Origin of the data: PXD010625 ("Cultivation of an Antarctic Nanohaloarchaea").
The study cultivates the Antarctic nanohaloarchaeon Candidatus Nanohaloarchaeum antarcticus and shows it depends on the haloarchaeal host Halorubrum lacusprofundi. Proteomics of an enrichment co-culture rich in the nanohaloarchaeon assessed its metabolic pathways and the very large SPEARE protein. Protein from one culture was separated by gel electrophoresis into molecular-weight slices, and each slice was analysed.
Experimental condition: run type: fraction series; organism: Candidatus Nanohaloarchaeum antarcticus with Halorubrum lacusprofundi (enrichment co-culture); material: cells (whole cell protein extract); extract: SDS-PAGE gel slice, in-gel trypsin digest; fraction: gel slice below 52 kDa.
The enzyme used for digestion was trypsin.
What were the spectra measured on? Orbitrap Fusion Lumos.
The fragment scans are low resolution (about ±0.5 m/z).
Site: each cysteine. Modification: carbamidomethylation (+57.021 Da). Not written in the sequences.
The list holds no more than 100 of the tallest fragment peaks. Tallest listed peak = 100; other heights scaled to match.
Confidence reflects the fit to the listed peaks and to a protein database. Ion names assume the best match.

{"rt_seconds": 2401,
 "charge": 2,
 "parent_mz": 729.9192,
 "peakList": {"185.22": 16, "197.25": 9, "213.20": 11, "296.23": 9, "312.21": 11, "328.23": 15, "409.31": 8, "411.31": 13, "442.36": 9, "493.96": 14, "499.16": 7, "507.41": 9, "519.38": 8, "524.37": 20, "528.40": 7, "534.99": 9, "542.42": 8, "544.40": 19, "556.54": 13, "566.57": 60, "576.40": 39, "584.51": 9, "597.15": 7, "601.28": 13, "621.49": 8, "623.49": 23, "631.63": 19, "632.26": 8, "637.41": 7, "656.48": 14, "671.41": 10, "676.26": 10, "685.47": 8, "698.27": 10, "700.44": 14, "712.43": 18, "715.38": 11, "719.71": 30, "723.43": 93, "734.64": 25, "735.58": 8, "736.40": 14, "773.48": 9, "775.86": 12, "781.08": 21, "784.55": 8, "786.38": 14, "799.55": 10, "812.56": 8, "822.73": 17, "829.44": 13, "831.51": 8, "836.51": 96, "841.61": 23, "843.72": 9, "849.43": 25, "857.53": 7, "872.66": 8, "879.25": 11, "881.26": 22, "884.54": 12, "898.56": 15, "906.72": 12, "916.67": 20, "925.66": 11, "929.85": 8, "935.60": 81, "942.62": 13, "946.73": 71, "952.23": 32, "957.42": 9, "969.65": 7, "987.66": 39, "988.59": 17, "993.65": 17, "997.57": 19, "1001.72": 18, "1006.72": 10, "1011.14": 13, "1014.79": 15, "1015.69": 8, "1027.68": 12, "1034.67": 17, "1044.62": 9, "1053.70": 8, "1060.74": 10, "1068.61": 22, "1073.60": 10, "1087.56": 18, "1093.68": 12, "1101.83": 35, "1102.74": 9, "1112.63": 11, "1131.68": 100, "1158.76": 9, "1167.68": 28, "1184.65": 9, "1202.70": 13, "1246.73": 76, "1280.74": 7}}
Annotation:
mz,ion
519.38,y5
576.40,y6 +G
723.43,y7 +F
836.51,y8 +L
935.60,y9 +V
1034.67,y10 +V
1131.68,y11 +P
566.57,y11²⁺
1246.73,y12 +D
213.20,b2 +VL
328.23,b3 +D
524.37,b5 +PV
623.49,b6 +V
1027.68,b10
185.22,a2
First choice: VLDPVVLFGSGSLR
Confidence in the match: 99%
Modified residues: none
Molecular formula: C67H111N17O19
Calculated mass: 1457.8242 Da
Backbone bonds with an ion: 9 of 13
Stretches of unproven order: V1-L2, G11-R14